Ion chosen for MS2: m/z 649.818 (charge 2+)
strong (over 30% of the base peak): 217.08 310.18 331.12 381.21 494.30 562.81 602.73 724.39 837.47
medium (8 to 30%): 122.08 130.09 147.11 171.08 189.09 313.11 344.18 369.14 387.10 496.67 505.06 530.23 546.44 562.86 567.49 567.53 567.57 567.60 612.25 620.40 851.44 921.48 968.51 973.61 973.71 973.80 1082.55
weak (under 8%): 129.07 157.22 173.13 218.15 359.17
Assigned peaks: y1 +K = 147.11, y2 +Y = 310.18, y3 +A = 381.21, y4 +L = 494.30, y6 +TE = 724.39, y7 +L = 837.47, y8 +M = 968.51, y9 +N = 1082.55, b2 +TD = 217.08, b3 +N = 331.12, y1-NH3 = 130.09, b3-H2O = 313.11, a2 = 189.09, LTE internal = 344.18, NML internal = 359.17
Ranking:
* TDNMLTELAYK (confidence 0.99)
PTMs: none; Matched intensity: 54%; Cleavages seen: 8 of 10; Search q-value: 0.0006; From protein: Uncharacterized protein (SS50377_16167, V6LH53)

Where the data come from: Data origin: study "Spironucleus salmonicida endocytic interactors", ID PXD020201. Sampled organism(s): Spironucleus salmonicida. The protease used was trypsin. The mass spectrometer was Orbitrap Fusion Lumos.